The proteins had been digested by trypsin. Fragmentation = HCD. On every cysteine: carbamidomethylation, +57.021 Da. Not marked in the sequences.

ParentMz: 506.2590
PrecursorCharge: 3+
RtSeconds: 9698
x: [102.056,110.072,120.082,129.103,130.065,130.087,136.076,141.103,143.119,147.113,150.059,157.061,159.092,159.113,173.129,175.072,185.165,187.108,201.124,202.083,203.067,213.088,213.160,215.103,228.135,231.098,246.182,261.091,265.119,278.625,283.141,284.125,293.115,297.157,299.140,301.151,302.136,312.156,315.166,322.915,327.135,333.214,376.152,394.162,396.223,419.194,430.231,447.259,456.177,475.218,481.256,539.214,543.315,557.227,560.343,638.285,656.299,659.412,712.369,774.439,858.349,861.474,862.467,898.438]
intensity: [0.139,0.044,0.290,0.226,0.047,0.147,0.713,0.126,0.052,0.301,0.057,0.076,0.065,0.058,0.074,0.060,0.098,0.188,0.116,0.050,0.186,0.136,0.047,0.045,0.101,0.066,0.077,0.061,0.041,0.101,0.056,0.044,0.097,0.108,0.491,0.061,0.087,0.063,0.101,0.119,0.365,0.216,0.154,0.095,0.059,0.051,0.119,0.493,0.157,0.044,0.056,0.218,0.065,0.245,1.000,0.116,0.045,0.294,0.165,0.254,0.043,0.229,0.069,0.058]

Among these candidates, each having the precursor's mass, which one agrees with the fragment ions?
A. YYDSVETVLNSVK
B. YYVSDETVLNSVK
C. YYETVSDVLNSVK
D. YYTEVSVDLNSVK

Candidate C. Count the b and y ions that match: 8 for A, 8 for B, 13 for C and 10 for D.

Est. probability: 0.99
Annotated peaks:
147.113	y_1
246.182	y_2
333.214	y_3
447.259	y_4
560.343	y_5
659.412	y_6
774.439	y_7
861.474	y_8
327.135	b_2
456.177	b_3
557.227	b_4
656.299	b_5
858.349	b_7
129.103	y_1-H2O
130.087	y_1-NH3
430.231	y_4-NH3
543.315	y_5-NH3
539.214	b_4-H2O
638.285	b_5-H2O
299.140	a_2
159.113	internal VS-CO
173.129	internal TV-CO
175.072	internal SD-CO
185.165	internal VL-CO
187.108	internal VS
201.124	internal TV
202.083	internal NS
203.067	internal SD
213.088	internal ET-H2O
213.160	internal VL
215.103	internal DV
228.135	internal LN
231.098	internal ET
265.119	internal YE-CO
283.141	internal NSV-H2O
284.125	internal VSD-H2O
293.115	internal YE
297.157	internal LNS-H2O
301.151	internal NSV
302.136	internal VSD
315.166	internal LNS
376.152	internal YET-H2O
394.162	internal YET
102.056	immonium E
136.076	immonium Y